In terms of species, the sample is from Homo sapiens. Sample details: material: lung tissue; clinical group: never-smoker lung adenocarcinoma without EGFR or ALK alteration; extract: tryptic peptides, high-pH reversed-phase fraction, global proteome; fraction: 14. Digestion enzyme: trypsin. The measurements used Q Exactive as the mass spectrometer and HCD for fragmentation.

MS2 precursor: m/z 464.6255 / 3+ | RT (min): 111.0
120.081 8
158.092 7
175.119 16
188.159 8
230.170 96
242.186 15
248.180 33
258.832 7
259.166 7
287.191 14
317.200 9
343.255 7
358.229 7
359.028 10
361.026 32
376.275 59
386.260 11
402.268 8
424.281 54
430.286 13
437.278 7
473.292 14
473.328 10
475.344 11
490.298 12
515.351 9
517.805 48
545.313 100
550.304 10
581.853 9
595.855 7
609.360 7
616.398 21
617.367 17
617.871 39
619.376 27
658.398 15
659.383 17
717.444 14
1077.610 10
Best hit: [TMT6plex]-SLDLTTRK[TMT6plex]
Assignment confidence: 95%
Chemical formula: C55[13C]8H112N14[15N]2O18
Monoisotopic mass: 1390.8550 Da
Precursor error: -0.2 ppm
Share of listed intensity explained: 47%
Backbone bonds with an ion: 5 of 7
From protein: Rho guanine nucleotide exchange factor 11 (ARHGEF11, O15085)
Location: 958-965
Protein's organism: Homo sapiens
Precursor neutral mass: 1390.855 Da
Stretches of unproven order: T5-R7
Ion assignments: cleaved tag 230.170; b1 317.200; y1 376.275; y5^2 424.281; b2 430.286; y2-17 515.351; b3 545.313; y3-17 616.398; b4 658.398; y4-17 717.444